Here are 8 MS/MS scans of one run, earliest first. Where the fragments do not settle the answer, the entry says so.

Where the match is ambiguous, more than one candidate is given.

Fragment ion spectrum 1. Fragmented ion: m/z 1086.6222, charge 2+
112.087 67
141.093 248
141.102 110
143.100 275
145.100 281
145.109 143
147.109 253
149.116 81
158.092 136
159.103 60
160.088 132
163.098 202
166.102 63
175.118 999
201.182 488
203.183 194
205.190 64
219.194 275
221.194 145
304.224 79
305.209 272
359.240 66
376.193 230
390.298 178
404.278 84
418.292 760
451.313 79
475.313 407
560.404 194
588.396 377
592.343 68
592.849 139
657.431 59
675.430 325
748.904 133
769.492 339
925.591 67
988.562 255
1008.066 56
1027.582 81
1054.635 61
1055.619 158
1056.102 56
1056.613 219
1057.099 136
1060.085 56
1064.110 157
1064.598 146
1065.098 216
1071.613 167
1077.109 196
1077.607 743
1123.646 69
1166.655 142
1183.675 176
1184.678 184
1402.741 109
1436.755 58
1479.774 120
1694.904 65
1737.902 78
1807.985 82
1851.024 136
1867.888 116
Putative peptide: [iTRAQ8plex]-LGLSPTDEERPTLVAIR selected as M+1 (0.99)
Modified residues: an iTRAQ 8-plex tag on the N-terminus; Theoretical neutral mass: 2170.2264 Da; Cleavages seen: 10 of 16; Observed mass: 2171.230 Da (M+1 peak); Residues whose order the peaks leave open: P5-D7, P11-V14, A15-I16
Annotated peaks: 175.118: y1; 418.292: b1; 1077.607: p-17(2+); 475.313: b2; 588.396: b3; 769.492: y7; 675.430: b4; 305.209: intact tag; 988.562: b7; 1077.109: p-18(2+); 560.404: a3; 1184.678: y10 13C; 390.298: a1; 1183.675: y10; 1166.655: y10-17; 592.849: y10(2+) 13C; 158.092: y1-17; 748.904: y13(2+); 1479.774: y13-17; 1402.741: b10; 592.343: y10(2+); 925.591: y8; 112.087: Imm-R-17; 359.240: y3; 1054.635: y9; 657.431: b4-18

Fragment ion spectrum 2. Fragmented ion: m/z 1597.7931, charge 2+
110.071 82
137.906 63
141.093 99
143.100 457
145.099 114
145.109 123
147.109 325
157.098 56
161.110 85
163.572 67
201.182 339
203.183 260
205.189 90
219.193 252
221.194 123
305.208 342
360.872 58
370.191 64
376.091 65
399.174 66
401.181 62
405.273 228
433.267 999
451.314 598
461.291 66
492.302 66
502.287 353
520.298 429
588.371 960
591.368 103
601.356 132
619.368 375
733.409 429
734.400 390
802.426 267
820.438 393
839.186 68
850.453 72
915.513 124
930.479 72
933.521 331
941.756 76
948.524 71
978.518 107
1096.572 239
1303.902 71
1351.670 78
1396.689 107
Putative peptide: [iTRAQ8plex]-QSVNSIYSPDLATYGAEDQFDHK[iTRAQ8plex] selected as M+1 (0.90)
Modified residues: an iTRAQ 8-plex tag on the N-terminus and an iTRAQ 8-plex tag on K23; Theoretical neutral mass: 3192.5825 Da; Cleavages seen: 9 of 22; Observed mass: 3193.572 Da (M+1 peak); Residues whose order the peaks leave open: Y7-D18, Q19-D21
Annotated peaks: 433.267: b1; 588.371: y2; 451.314: y1; 733.409: b4; 520.298: b2; 820.438: b5; 619.368: b3; 502.287: b2-18; 305.208: intact tag; 933.521: b6; 802.426: b5-18; 405.273: a1; 601.356: b3-18; 915.513: b6-18; 978.518: y5; 591.368: a3; 110.071: Imm-H; 492.302: a2

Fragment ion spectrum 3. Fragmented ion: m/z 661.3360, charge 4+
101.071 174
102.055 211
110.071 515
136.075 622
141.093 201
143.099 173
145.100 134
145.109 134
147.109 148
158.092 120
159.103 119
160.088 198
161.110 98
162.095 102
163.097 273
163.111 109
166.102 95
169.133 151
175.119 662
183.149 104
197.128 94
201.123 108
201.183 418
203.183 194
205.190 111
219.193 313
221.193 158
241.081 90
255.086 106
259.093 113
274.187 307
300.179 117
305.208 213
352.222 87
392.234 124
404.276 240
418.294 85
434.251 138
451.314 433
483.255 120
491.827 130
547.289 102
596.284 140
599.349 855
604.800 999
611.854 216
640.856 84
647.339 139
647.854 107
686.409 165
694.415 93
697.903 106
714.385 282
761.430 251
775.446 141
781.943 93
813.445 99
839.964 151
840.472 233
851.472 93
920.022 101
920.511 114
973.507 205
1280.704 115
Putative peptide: [iTRAQ8plex]-VFYHNQDIYSQEVDPVEVR selected as M+1 (0.98)
Modified residues: an iTRAQ 8-plex tag on the N-terminus; Theoretical neutral mass: 2640.3127 Da; Cleavages seen: 10 of 18; Observed mass: 2641.315 Da (M+1 peak); Residues whose order the peaks leave open: F2-H4, I8-E12, P15-E17
Annotated peaks: 604.800: b7(2+); 599.349: y5; 175.119: y1; 136.075: Imm-Y; 110.071: Imm-H; 274.187: y2; 714.385: y6; 404.276: b1; 102.055: Imm-E; 101.071: Imm-Q; 686.409: a3; 169.133: int(PV-28); 596.284: b7-17(2+); 483.255: b5(2+); 158.092: y1-17; 300.179: y5(2+); 547.289: b6(2+); 813.445: y7; 197.128: int(PV); 851.472: b4

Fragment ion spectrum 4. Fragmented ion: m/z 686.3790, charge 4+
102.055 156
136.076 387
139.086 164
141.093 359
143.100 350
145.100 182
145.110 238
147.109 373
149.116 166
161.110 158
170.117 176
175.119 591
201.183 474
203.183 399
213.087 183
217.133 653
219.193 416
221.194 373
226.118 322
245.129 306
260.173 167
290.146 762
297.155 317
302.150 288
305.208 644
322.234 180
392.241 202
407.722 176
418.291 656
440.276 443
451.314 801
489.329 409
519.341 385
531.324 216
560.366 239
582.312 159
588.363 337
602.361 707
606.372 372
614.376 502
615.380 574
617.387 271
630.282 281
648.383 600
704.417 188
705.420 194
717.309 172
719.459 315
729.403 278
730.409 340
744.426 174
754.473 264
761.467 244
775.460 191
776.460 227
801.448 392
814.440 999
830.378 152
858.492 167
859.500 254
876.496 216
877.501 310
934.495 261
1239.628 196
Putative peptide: unidentified
Observed mass: 2741.487 Da

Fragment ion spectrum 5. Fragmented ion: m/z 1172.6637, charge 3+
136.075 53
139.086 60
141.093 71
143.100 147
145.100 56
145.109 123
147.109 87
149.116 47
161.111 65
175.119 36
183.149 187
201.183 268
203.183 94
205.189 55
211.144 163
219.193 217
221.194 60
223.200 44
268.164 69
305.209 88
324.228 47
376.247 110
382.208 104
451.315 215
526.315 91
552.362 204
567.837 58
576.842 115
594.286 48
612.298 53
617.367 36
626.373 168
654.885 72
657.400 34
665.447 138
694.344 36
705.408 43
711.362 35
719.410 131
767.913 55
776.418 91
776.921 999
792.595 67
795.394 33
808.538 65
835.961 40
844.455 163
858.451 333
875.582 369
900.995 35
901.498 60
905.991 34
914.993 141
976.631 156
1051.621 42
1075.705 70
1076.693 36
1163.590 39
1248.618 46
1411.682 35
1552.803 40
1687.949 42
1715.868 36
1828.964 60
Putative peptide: [iTRAQ8plex]-AK[iTRAQ8plex]GGETVGEDYLPLGNTEVTPIITK[iTRAQ8plex] selected as M+1 (0.80); or [iTRAQ8plex]-AK[iTRAQ8plex]GGETVGEDYLPLGN[Deamidated]TEVTPIITK[iTRAQ8plex] (0.15)
Observed mass: 3514.969 Da (M+1 peak)
Annotated peaks for the first candidate: 776.921: b10(2+); 875.582: y5; 858.451: b11(2+); 451.315: y1; 552.362: y2; 183.149: int(LP-28); 626.373: b7(2+); 211.144: int(LP); 976.631: y6; 914.993: b12(2+); 665.447: y3; 719.410: b9(2+); 576.842: b6(2+); 376.247: b1; 382.208: int(PLGN); 526.315: b5(2+); 305.209: intact tag; 654.885: b8(2+); 1075.705: y7; 268.164: int(PLG); 808.538: b2; 1828.964: b12; 567.837: b6-18(2+); 767.913: b10-18(2+); 136.075: Imm-Y; 612.298: int(PLGNTE); 324.228: int(LPL); 1051.621: b5; 617.367: b7-18(2+); 905.991: b12-18(2+)

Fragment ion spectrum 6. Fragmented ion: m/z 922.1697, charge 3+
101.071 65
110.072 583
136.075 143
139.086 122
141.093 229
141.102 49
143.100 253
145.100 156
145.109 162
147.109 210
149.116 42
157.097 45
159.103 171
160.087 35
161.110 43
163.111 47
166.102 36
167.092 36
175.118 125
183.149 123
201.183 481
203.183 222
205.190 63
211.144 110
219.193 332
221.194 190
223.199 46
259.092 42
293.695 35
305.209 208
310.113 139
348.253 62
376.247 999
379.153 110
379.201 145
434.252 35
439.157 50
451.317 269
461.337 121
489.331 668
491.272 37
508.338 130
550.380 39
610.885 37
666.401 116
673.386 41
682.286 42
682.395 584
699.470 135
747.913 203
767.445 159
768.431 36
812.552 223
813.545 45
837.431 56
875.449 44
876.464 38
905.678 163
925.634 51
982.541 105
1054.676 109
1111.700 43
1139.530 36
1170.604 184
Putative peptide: [iTRAQ8plex]-AIPLLLEGHDMVGMSQTGTGK[iTRAQ8plex] selected as M+1 (0.99)
Modified residues: an iTRAQ 8-plex tag on the N-terminus and an iTRAQ 8-plex tag on K21; Theoretical neutral mass: 2762.4920 Da; Cleavages seen: 15 of 20; Observed mass: 2763.487 Da (M+1 peak); Residues whose order the peaks leave open: P3-L4, H9-D10, G13-M14, S15-Q16, G18-T19
Annotated peaks: 376.247: b1; 489.331: b2; 682.395: b10(2+); 110.072: Imm-H; 451.317: y1; 812.552: b5; 305.209: intact tag; 747.913: b11(2+); 1170.604: y9; 767.445: y5; 310.113: int(GHD); 699.470: b4; 508.338: y2; 183.149: int(IP-28); 461.337: a2; 666.401: y4; 211.144: int(IP); 1054.676: b7; 982.541: y7; 101.071: Imm-Q; 348.253: a1; 925.634: b6; 439.157: int(EGHD); 157.097: int(VG); 1111.700: b8; 673.386: b10-18(2+)

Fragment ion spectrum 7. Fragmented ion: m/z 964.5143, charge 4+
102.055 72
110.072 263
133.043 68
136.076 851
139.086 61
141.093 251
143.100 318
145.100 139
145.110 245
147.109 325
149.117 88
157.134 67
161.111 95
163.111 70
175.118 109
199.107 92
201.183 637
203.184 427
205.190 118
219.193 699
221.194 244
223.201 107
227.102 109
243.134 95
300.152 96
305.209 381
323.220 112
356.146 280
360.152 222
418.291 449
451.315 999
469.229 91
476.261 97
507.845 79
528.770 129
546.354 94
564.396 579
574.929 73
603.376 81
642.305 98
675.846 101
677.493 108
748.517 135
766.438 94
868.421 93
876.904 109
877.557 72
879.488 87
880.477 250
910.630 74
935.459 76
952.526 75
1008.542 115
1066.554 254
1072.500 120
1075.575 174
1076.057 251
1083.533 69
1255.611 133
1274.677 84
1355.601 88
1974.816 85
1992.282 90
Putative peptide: [iTRAQ8plex]-IQGYNAGC[Carbamidomethyl]DAYLSK[iTRAQ8plex]PFDPEELEALIK[iTRAQ8plex] selected as M+1 (0.90)
Modified residues: an iTRAQ 8-plex tag on the N-terminus, carbamidomethylation on C8, an iTRAQ 8-plex tag on K14 and an iTRAQ 8-plex tag on K26; Theoretical neutral mass: 3853.0376 Da; Cleavages seen: 12 of 25; Observed mass: 3854.028 Da (M+1 peak); Residues whose order the peaks leave open: A6-G7, C8-K14, P15-L21
Annotated peaks: 451.315: y1; 136.076: Imm-Y; 564.396: y2; 418.291: b1; 305.209: intact tag; 356.146: int(PEE); 1066.554: b14-18(2+); 880.477: b5; 360.152: int(PFD); 1075.575: b14(2+); 748.517: y4; 1008.542: b7; 677.493: y3; 546.354: b2; 766.438: b4; 469.229: int(PEEL); 603.376: b3; 877.557: y5; 102.055: Imm-E; 133.043: Imm-C(cam)

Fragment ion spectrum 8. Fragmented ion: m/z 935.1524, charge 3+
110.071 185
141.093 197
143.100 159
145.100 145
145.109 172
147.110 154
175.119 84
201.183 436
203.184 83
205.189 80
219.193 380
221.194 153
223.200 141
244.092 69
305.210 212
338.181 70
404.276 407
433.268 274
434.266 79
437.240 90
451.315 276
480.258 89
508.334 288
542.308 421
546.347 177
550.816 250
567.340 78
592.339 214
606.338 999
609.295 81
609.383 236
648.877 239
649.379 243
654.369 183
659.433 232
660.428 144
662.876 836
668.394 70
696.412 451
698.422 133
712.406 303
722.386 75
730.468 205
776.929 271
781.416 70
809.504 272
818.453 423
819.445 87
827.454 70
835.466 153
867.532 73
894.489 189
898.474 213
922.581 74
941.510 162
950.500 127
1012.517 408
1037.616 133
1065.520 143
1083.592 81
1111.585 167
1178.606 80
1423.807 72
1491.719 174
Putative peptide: [iTRAQ8plex]-VYTTENVLSPTDLDDLIEAAYR selected as M+1 (0.99)
Modified residues: an iTRAQ 8-plex tag on the N-terminus; Theoretical neutral mass: 2801.4278 Da; Cleavages seen: 16 of 21; Observed mass: 2802.435 Da (M+1 peak); Residues whose order the peaks leave open: T4-E5, L8-S9, P10-D12
Annotated peaks: 818.453: y7-17; 1012.517: b6; 404.276: b1; 898.474: b5; 305.210: intact tag; 1491.719: y13; 1111.585: b7; 835.466: y7; 1065.520: y9; 950.500: y8; 480.258: y4; 175.119: y1; 609.295: y5; 1083.592: a7; 1178.606: y10; 567.340: b2; 722.386: y6; 668.394: b3; 338.181: y2

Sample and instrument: Source organism: Microcystis aeruginosa. The study asks how phosphorus limitation changes the proteome of the bloom-forming cyanobacterium Microcystis aeruginosa FACHB-905 and its microcystin production. Cultures were grown for 7 days at 5.4, 0.054 or 0 mg/L phosphorus, and biological replicates were combined in one 8-plex iTRAQ experiment. The runs are the 15 SCX fractions of that single labelled mixture. Peptides were generated by digestion with trypsin. Spectra from Q Exactive HF, fragmentation method HCD.